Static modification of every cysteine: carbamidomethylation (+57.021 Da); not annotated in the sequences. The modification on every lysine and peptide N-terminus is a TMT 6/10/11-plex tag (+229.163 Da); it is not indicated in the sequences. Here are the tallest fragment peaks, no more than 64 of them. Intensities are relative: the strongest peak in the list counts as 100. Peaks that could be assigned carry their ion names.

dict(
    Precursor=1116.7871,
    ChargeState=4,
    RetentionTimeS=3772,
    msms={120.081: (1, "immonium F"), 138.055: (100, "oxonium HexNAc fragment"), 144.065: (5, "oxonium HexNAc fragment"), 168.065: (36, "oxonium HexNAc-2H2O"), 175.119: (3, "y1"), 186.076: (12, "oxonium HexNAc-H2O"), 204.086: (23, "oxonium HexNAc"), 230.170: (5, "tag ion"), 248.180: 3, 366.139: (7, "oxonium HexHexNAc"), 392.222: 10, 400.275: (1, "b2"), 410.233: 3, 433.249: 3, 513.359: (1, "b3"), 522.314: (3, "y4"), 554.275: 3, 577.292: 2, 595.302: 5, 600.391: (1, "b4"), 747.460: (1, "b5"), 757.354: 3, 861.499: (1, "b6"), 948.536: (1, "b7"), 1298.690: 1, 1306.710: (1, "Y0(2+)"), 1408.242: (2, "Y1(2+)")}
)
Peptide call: LGLSFNSISAVDNGSLANTPHLR with an N-glycan of about 1851 Da, composition not settled, taking the precursor as the M+1 isotope peak
Reliability: 90%
Neutral mass: 4463.119 Da

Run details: The biological material was derived from Homo sapiens. Sample conditions: run type: fraction series; material: corneal stroma tissue (surgical lenticule); clinical group: myopia; tmt channels: low myopia (3 pools) and high myopia (3 pools); fraction: fraction 14. The protein sample was treated with trypsin for digestion. Instrument used: Q Exactive. Fragmentation used: HCD.